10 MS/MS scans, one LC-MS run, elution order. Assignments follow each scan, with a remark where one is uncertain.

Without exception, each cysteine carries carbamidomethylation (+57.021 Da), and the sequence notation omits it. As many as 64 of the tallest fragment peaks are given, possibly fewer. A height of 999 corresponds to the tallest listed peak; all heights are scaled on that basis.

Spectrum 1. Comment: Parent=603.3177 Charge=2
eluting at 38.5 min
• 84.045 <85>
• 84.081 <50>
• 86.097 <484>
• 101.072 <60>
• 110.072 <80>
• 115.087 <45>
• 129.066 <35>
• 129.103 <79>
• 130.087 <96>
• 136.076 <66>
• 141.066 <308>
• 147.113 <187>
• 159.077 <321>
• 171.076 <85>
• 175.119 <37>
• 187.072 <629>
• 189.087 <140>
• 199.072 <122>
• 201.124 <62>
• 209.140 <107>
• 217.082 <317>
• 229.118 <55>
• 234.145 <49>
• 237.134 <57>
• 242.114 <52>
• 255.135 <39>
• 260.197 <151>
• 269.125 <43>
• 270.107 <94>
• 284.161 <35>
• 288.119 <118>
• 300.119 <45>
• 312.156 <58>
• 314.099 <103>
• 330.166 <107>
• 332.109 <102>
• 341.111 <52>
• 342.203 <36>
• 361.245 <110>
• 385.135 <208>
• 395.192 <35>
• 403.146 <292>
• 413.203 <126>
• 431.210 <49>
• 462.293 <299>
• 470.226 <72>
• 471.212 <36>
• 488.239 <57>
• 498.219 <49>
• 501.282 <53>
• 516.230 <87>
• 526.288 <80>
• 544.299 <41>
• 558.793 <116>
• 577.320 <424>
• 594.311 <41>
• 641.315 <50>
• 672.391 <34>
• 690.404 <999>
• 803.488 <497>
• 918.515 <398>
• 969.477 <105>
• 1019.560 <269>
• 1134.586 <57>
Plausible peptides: {"ADTDILDTTIK": "99%"}
Molecular formula: C51H88N12O21 | Matched intensity: 80% | Cleavages seen: 10 of 10 | Protein match: Glutathione hydrolase proenzyme (ggt, A0A6L9JMZ4) | Protein's organism: Photorhabdus laumondii | Order not fixed by the main ion series: none
Peak identities: 147.113 y1+ | 260.197 y2+ | 361.245 y3+ | 462.293 y4+ | 577.320 y5+ | 690.404 y6+ | 803.488 y7+ | 918.515 y8+ | 1019.560 y9+ | 1134.586 y10+ | 187.072 b2+ | 288.119 b3+ | 403.146 b4+ | 516.230 b5+ | 129.103 y1-H2O+ | 130.087 y1-NH3+ | 672.391 y6-H2O+ | 501.282 y9-H2O++ | 558.793 y10-H2O++ | 270.107 b3-H2O+ | 385.135 b4-H2O+ | 498.219 b5-H2O+ | 159.077 a2+ | 488.239 a5+ | 594.311 p-H2O++ | 189.087 int(DT-CO) | 199.072 int(DT-H2O) | 201.124 int(DI-CO) | 217.082 int(DT) | 229.118 int(DI) | 312.156 int(TDI-H2O) | 314.099 int(DTD-H2O) | 330.166 int(TDI) | 332.109 int(DTD) | 342.203 int(DIL) | 431.210 int(LDTT) | 84.081 immonium K-NH3 | 86.097 immonium L/I

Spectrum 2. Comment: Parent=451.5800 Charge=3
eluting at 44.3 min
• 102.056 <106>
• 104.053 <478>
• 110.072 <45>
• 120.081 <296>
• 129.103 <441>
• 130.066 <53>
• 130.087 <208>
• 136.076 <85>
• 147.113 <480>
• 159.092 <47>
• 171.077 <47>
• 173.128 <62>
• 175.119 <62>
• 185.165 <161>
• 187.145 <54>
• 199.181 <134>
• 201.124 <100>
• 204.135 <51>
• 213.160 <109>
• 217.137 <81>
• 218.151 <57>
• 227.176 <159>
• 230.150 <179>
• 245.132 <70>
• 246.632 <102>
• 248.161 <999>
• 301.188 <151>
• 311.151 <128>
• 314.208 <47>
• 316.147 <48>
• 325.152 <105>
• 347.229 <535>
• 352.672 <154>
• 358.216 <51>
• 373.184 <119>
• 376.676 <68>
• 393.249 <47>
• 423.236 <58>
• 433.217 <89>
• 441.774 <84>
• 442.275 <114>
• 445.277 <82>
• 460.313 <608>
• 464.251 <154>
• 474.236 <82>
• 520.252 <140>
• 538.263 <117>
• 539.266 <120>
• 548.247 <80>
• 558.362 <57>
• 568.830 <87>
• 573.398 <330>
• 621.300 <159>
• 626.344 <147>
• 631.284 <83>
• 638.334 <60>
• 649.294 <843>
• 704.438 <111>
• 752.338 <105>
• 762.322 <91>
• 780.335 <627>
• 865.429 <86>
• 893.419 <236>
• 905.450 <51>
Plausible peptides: {"TDRFEMLLVTK": "99%"}
Molecular formula: C60H101N15O18S | Matched intensity: 81% | Cleavages seen: 10 of 10 | Protein match: Pyridoxal kinase PdxY (pdxY, Q7N3W7) | Protein's organism: Photorhabdus laumondii | Order not fixed by the main ion series: none
Peak identities: 147.113 y1+ | 248.161 y2+ | 347.229 y3+ | 460.313 y4+ | 573.398 y5+ | 704.438 y6+ | 568.830 y9++ | 626.344 y10++ | 373.184 b3+ | 520.252 b4+ | 649.294 b5+ | 325.152 b5++ | 780.335 b6+ | 893.419 b7+ | 129.103 y1-H2O+ | 130.087 y1-NH3+ | 230.150 y2-H2O+ | 631.284 b5-H2O+ | 316.147 b5-H2O++ | 762.322 b6-H2O+ | 621.300 a5+ | 752.338 a6+ | 865.429 a7+ | 173.128 int(VT-CO) | 185.165 int(LV-CO) | 199.181 int(LL-CO) | 201.124 int(VT) | 213.160 int(LV) | 217.137 int(ML-CO) | 227.176 int(LL) | 245.132 int(ML) | 314.208 int(LVT) | 358.216 int(MLL) | 433.217 int(RFE) | 548.247 int(DRFE) | 102.056 immonium E | 104.053 immonium M | 120.081 immonium F

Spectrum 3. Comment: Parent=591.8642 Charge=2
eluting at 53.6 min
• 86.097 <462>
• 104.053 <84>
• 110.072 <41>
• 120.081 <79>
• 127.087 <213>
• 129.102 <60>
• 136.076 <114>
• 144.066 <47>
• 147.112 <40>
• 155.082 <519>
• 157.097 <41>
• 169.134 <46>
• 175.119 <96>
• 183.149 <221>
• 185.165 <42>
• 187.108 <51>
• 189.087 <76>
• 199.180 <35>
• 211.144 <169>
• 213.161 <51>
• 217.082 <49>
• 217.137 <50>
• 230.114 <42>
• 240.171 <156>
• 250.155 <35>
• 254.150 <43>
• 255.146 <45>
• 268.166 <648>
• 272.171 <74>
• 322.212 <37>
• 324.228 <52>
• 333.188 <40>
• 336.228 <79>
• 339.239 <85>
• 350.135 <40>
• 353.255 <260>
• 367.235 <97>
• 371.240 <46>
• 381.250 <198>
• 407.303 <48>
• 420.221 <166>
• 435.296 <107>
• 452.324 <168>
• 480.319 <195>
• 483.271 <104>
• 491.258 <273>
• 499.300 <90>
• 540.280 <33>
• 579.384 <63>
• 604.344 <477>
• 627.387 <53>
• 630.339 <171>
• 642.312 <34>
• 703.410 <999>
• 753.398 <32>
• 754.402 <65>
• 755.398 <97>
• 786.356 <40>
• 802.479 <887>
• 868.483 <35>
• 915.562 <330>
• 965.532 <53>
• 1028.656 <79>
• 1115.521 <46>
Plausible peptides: {"GPLLVVIASTGR": "99%"}
Molecular formula: C53H95N15O15 | Matched intensity: 75% | Cleavages seen: 9 of 11 | Protein match: Photorhabdus luminescens subsp. laumondii TTO1 complete genome segment 8/17 (plu2160, Q7N500) | Protein's organism: Photorhabdus laumondii | Order not fixed by the main ion series: G1-P2, T10-G11
Peak identities: 175.119 y1+ | 333.188 y3+ | 420.221 y4+ | 491.258 y5+ | 604.344 y6+ | 703.410 y7+ | 802.479 y8+ | 915.562 y9+ | 1028.656 y10+ | 155.082 b2+ | 268.166 b3+ | 381.250 b4+ | 480.319 b5+ | 579.384 b6+ | 250.155 b3-H2O+ | 127.087 a2+ | 240.171 a3+ | 353.255 a4+ | 452.324 a5+ | 183.149 int(PL-CO) | 185.165 int(LV-CO) | 189.087 int(ST) | 211.144 int(PL) | 213.161 int(LV) | 324.228 int(PLL) | 86.097 immonium L/I

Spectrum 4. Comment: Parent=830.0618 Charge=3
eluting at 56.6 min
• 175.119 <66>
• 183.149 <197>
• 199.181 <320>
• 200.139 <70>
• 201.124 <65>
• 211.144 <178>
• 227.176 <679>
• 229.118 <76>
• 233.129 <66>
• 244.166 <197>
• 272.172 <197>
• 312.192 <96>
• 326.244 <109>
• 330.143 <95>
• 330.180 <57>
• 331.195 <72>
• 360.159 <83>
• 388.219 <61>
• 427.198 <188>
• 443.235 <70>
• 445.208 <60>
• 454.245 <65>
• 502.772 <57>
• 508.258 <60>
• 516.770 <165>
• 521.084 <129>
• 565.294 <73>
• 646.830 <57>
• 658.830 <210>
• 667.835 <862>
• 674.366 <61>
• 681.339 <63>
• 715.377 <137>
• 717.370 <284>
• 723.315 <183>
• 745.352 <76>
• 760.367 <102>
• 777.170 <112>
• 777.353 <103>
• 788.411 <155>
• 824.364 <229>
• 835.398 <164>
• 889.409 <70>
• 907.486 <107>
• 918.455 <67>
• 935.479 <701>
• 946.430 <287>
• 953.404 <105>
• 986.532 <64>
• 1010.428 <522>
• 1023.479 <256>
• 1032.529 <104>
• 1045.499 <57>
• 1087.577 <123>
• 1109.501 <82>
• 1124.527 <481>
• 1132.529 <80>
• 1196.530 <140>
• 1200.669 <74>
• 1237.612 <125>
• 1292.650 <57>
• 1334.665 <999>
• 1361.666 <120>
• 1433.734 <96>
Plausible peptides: {"FLLHYNFPPYSVGETGMM[Oxidation]GSPK": "50%", "FLLHYNFPPYSVGETGM[Oxidation]MGSPK": "50%"}
The fragments leave the site open.
Protein match: Polyribonucleotide nucleotidyltransferase (pnp, Q7MYZ0) | Protein's organism: Photorhabdus laumondii
Peak identities under the best match: 244.166 y2+ | 331.195 y3+ | 388.219 y4+ | 723.315 y7+ | 824.364 y8+ | 953.404 y9+ | 1010.428 y10+ | 1109.501 y11+ | 1196.530 y12+ | 777.353 y15++ | 674.366 b5+ | 788.411 b6+ | 935.479 b7+ | 1032.529 b8+ | 516.770 b8++ | 565.294 b9++ | 1292.650 b10+ | 646.830 b10++ | 760.367 y8-CH4SO+ | 889.409 y9-CH4SO+ | 946.430 y10-CH4SO+ | 1045.499 y11-CH4SO+ | 1132.529 y12-CH4SO+ | 745.352 y15-CH4SO++ | 918.455 b7-NH3+ | 508.258 b8-NH3++ | 1361.666 b11-H2O+ | 681.339 b11-H2O++ | 907.486 a7+ | 445.208 int(PPYS)
Likely interfering peptide: LIVPLTSTGEMELTR/2 at m/z 830.45, with 175.119 y1+ | 227.176 b2+ | 326.244 b3+ | 835.398 y7+ | 1023.479 y9+ | 1124.527 y10+ | 1237.612 y11+ | 1334.665 y12+ | 1433.734 y13+

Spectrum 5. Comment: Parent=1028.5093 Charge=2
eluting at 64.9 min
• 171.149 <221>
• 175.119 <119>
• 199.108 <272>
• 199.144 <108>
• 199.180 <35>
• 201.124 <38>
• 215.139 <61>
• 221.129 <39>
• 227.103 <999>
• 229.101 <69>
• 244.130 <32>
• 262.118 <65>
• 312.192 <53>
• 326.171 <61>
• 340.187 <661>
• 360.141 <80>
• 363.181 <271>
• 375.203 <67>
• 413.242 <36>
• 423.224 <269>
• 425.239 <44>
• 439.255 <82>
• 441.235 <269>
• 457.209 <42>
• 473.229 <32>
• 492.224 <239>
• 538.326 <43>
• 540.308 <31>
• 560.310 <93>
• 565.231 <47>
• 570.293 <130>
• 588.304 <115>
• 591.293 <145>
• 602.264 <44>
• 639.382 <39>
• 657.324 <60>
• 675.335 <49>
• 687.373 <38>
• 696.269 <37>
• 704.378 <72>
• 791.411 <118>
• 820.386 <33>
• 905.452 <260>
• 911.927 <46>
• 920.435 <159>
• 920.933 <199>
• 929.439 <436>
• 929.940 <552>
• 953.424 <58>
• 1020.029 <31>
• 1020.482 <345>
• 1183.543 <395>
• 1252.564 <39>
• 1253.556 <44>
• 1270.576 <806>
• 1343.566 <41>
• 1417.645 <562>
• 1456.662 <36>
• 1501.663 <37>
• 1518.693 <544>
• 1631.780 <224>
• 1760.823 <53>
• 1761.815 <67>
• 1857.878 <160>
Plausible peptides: {"VVPELTFSYDNSLVEGMR": "99%"}
Molecular formula: C91H142N22O30S | Matched intensity: 85% | Cleavages seen: 15 of 17 | Protein match: Ribosome-binding factor A (rbfA, Q7MYY8) | Protein's organism: Photorhabdus laumondii | Order not fixed by the main ion series: G16-M17
Peak identities: 175.119 y1+ | 363.181 y3+ | 492.224 y4+ | 591.293 y5+ | 704.378 y6+ | 791.411 y7+ | 905.452 y8+ | 1020.482 y9+ | 1183.543 y10+ | 1270.576 y11+ | 1417.645 y12+ | 1518.693 y13+ | 1631.780 y14+ | 1760.823 y15+ | 1857.878 y16+ | 929.439 y16++ | 199.144 b2+ | 425.239 b4+ | 538.326 b5+ | 1252.564 y11-H2O+ | 1253.556 y11-NH3+ | 1501.663 y13-NH3+ | 920.435 y16-H2O++ | 920.933 y16-NH3++ | 171.149 a2+ | 199.108 int(PE-CO) | 201.124 int(SL) | 215.139 int(LT) | 227.103 int(PE) | 326.171 int(VPE) | 340.187 int(PEL) | 439.255 int(VPEL) | 441.235 int(PELT) | 588.304 int(PELTF) | 675.335 int(PELTFS) | 929.940 y16++ isotope | 1761.815 y15+ isotope

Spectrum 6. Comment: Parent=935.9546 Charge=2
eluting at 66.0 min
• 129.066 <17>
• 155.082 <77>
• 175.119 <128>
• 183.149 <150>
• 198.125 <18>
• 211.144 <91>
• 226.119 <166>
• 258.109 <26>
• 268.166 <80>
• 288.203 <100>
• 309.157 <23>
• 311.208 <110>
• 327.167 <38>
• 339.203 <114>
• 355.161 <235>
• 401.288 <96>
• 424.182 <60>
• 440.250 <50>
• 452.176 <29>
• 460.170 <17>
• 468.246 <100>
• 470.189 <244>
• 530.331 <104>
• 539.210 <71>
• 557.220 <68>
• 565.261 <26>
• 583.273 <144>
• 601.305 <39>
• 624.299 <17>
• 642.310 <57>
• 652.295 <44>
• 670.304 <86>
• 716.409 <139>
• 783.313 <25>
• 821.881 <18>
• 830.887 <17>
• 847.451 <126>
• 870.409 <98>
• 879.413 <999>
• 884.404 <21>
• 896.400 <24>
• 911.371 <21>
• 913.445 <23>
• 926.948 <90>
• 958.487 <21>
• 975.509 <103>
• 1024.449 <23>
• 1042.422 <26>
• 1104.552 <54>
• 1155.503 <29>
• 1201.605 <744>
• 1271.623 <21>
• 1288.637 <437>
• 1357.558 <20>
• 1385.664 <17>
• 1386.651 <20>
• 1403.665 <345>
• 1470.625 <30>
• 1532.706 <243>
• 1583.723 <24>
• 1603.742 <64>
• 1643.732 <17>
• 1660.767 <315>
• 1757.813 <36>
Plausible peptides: {"LPGAEDSPEQMWEILR": "99%"}
Molecular formula: C82H127N21O27S | Matched intensity: 93% | Cleavages seen: 15 of 15 | Protein match: Polyketide synthase (GPY51_15770, A0A6L9JRD0) | Protein's organism: Photorhabdus laumondii | Order not fixed by the main ion series: none
Peak identities: 175.119 y1+ | 288.203 y2+ | 401.288 y3+ | 530.331 y4+ | 716.409 y5+ | 847.451 y6+ | 975.509 y7+ | 1104.552 y8+ | 1201.605 y9+ | 601.305 y9++ | 1288.637 y10+ | 1403.665 y11+ | 1532.706 y12+ | 1603.742 y13+ | 1660.767 y14+ | 830.887 y14++ | 1757.813 y15+ | 879.413 y15++ | 211.144 b2+ | 268.166 b3+ | 339.203 b4+ | 468.246 b5+ | 583.273 b6+ | 670.304 b7+ | 896.400 b9+ | 1155.503 b11+ | 1470.625 b13+ | 958.487 y7-NH3+ | 1385.664 y11-H2O+ | 1643.732 y14-NH3+ | 821.881 y14-H2O++ | 870.409 y15-H2O++ | 565.261 b6-H2O+ | 652.295 b7-H2O+ | 183.149 a2+ | 311.208 a4+ | 440.250 a5+ | 642.310 a7+ | 926.948 p-H2O++ | 129.066 int(GA) | 155.082 int(PG) | 226.119 int(PGA) | 258.109 int(EQ) | 355.161 int(PEQ) | 470.189 int(PGAED) | 557.220 int(PGAEDS) | 1386.651 y11-H2O+ isotope

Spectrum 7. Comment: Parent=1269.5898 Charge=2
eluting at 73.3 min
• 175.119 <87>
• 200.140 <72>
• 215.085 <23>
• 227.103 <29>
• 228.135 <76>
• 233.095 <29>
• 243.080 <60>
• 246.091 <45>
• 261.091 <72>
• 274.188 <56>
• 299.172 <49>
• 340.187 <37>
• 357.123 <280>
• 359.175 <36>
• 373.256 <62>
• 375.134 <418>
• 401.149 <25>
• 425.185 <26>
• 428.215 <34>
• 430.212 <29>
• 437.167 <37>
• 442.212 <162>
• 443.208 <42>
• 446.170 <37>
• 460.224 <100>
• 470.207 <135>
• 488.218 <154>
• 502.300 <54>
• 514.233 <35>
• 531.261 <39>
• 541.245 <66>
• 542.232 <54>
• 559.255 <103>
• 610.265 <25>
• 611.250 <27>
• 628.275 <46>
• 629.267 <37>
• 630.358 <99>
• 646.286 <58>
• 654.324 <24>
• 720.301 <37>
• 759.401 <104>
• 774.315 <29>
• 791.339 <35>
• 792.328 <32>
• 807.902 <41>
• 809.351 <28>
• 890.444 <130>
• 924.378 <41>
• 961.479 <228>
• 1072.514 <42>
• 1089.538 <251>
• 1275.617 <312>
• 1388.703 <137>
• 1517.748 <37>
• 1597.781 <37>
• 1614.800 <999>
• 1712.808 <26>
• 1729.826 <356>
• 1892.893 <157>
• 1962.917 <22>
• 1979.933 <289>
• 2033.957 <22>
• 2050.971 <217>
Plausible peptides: {"EMNIASYDPELWQAMEQEVVR": "99%"}
Molecular formula: C110H168N28O37S2 | Matched intensity: 92% | Cleavages seen: 19 of 20 | Protein match: Serine hydroxymethyltransferase (glyA, Q7N216) | Protein's organism: Photorhabdus laumondii | Order not fixed by the main ion series: E1-M2
Peak identities: 175.119 y1+ | 274.188 y2+ | 373.256 y3+ | 502.300 y4+ | 630.358 y5+ | 759.401 y6+ | 890.444 y7+ | 961.479 y8+ | 1089.538 y9+ | 1275.617 y10+ | 1388.703 y11+ | 1517.748 y12+ | 1614.800 y13+ | 807.902 y13++ | 1729.826 y14+ | 1892.893 y15+ | 1979.933 y16+ | 2050.971 y17+ | 261.091 b2+ | 375.134 b3+ | 488.218 b4+ | 559.255 b5+ | 646.286 b6+ | 809.351 b7+ | 924.378 b8+ | 1072.514 y9-NH3+ | 1597.781 y13-NH3+ | 1712.808 y14-NH3+ | 243.080 b2-H2O+ | 357.123 b3-H2O+ | 470.207 b4-H2O+ | 541.245 b5-H2O+ | 542.232 b5-NH3+ | 628.275 b6-H2O+ | 629.267 b6-NH3+ | 791.339 b7-H2O+ | 792.328 b7-NH3+ | 233.095 a2+ | 460.224 a4+ | 531.261 a5+ | 200.140 int(NI-CO) | 227.103 int(PE) | 228.135 int(NI) | 246.091 int(MN) | 299.172 int(NIA) | 340.187 int(PEL) | 359.175 int(MNI) | 430.212 int(MNIA) | 437.167 int(ASYD) | 654.324 int(PELWQ)

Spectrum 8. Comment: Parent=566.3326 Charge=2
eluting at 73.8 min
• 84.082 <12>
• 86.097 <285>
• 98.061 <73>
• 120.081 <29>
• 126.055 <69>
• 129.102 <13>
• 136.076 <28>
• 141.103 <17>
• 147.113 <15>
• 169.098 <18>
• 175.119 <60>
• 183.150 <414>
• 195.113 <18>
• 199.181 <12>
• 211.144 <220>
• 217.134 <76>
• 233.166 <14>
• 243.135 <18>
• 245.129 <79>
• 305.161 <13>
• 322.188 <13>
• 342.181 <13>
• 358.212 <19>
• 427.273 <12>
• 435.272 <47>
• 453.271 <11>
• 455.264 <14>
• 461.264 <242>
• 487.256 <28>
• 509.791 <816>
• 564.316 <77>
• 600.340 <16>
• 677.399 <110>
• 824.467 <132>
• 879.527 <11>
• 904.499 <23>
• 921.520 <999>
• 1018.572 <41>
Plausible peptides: {"LPPFIELFR": "99%"}
Molecular formula: C57H86N12O12 | Matched intensity: 93% | Cleavages seen: 8 of 8 | Protein match: Acetylornithine deacetylase (argE, Q7MYD5) | Protein's organism: Photorhabdus laumondii | Order not fixed by the main ion series: none
Peak identities: 175.119 y1+ | 322.188 y2+ | 435.272 y3+ | 564.316 y4+ | 677.399 y5+ | 824.467 y6+ | 921.520 y7+ | 461.264 y7++ | 1018.572 y8+ | 509.791 y8++ | 211.144 b2+ | 455.264 b4+ | 305.161 y2-NH3+ | 904.499 y7-NH3+ | 183.150 a2+ | 427.273 a4+ | 195.113 int(PP) | 217.134 int(PF-CO) | 243.135 int(IE) | 245.129 int(PF) | 342.181 int(PPF) | 358.212 int(PFI) | 487.256 int(PFIE) | 600.340 int(PFIEL) | 86.097 immonium L/I | 120.081 immonium F

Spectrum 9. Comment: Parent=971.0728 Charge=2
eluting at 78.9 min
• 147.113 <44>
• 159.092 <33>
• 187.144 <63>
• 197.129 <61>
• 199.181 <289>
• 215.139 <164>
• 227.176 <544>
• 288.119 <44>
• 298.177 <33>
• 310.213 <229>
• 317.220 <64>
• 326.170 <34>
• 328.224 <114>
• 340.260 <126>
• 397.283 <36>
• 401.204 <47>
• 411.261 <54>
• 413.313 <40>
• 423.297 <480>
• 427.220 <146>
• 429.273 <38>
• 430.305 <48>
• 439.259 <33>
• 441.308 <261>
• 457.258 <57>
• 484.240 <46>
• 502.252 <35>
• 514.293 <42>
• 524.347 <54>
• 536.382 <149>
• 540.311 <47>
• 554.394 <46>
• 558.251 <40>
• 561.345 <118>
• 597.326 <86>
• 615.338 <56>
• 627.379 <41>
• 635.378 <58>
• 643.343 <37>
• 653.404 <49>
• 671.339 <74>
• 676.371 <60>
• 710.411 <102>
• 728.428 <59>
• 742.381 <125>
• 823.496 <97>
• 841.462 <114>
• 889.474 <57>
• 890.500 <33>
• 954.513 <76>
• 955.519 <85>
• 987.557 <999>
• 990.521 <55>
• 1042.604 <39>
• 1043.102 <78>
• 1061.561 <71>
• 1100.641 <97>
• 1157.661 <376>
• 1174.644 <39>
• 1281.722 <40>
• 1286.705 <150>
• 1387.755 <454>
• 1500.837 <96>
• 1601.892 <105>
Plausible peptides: {"LIITITEGIPTLDMLAVK": "99%"}
Molecular formula: C89H157N19O26S | Matched intensity: 76% | Cleavages seen: 14 of 17 | Protein match: Succinate--CoA ligase [ADP-forming] subunit alpha (sucD, A0A6L9JF05) | Protein's organism: Photorhabdus laumondii | Order not fixed by the main ion series: T11-L12, A16-V17
Peak identities: 147.113 y1+ | 317.220 y3+ | 430.305 y4+ | 561.345 y5+ | 676.371 y6+ | 890.500 y8+ | 987.557 y9+ | 1100.641 y10+ | 1157.661 y11+ | 1286.705 y12+ | 1387.755 y13+ | 1500.837 y14+ | 1601.892 y15+ | 227.176 b2+ | 340.260 b3+ | 441.308 b4+ | 554.394 b5+ | 423.297 b4-H2O+ | 536.382 b5-H2O+ | 823.496 b8-H2O+ | 199.181 a2+ | 413.313 a4+ | 187.144 int(IT-CO) | 197.129 int(IT-H2O) | 215.139 int(IT) | 288.119 int(TEG) | 310.213 int(IIT-H2O) | 328.224 int(IIT) | 401.204 int(ITEG) | 427.220 int(PTLD) | 429.273 int(ITIT) | 671.339 int(PTLDML)

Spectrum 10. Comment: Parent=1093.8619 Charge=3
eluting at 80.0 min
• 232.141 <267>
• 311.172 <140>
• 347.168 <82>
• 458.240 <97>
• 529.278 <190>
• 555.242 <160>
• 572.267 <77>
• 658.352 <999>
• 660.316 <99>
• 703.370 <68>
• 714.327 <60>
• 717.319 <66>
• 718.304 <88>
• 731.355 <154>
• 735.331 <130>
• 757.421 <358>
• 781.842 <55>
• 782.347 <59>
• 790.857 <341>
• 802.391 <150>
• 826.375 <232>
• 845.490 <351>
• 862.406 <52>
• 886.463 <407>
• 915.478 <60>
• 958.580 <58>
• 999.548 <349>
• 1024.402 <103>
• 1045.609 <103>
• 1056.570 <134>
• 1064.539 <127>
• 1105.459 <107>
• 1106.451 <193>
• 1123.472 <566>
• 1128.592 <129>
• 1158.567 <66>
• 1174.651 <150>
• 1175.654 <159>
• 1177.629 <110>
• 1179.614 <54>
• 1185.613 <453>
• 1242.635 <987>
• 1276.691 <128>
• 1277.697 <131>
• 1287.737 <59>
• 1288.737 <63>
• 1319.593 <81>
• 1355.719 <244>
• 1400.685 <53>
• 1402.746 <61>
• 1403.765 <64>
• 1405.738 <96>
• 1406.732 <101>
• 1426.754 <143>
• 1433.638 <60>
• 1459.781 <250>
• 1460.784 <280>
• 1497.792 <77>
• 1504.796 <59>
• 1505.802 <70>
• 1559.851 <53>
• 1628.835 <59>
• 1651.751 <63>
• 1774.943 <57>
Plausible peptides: {"QESNLYCEVPVNFAMAALGGEIEVPTLDGR": "99%"}
Molecular formula: C142H223N37O48S2 | Matched intensity: 62% | Cleavages seen: 19 of 29 | Protein match: Chaperone protein DnaJ (dnaJ, Q7N8Y3) | Protein's organism: Photorhabdus laumondii | Order not fixed by the main ion series: Q1-L5, C7-E8, P10-V11, F13-A14, P25-L27, G29-R30
Peak identities: 232.141 y2+ | 347.168 y3+ | 658.352 y6+ | 757.421 y7+ | 886.463 y8+ | 999.548 y9+ | 1128.592 y10+ | 1185.613 y11+ | 1242.635 y12+ | 1355.719 y13+ | 1426.754 y14+ | 1497.792 y15+ | 1628.835 y16+ | 572.267 b5+ | 735.331 b6+ | 1024.402 b8+ | 1123.472 b9+ | 1319.593 b11+ | 1433.638 b12+ | 1651.751 b14+ | 555.242 b5-NH3+ | 717.319 b6-H2O+ | 718.304 b6-NH3+ | 1105.459 b9-H2O+ | 1106.451 b9-NH3+ | 311.172 int(PVN) | 458.240 int(PVNF) | 529.278 int(PVNFA) | 660.316 int(PVNFAM)
Likely interfering peptide: IISGGEGHDVVLVEVGGTVGDIESLPFLEAIR/3 at m/z 1093.25, with 845.490 y7+ | 958.580 y8+ | 1045.609 y9+ | 1064.539 b11+ | 1174.651 y10+ | 1177.629 b12+ | 1276.691 b13+ | 1287.737 y11+ | 1402.746 y12+ | 1405.738 b14+ | 1459.781 y13+ | 1504.796 b15+

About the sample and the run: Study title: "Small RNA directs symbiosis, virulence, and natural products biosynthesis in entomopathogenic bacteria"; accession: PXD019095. The sample analysed here came from Photorhabdus laumondii. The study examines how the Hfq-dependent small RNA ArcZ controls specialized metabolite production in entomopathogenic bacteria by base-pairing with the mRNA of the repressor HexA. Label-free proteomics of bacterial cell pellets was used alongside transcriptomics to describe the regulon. Protein digestion was performed with trypsin. Recorded on Q Exactive.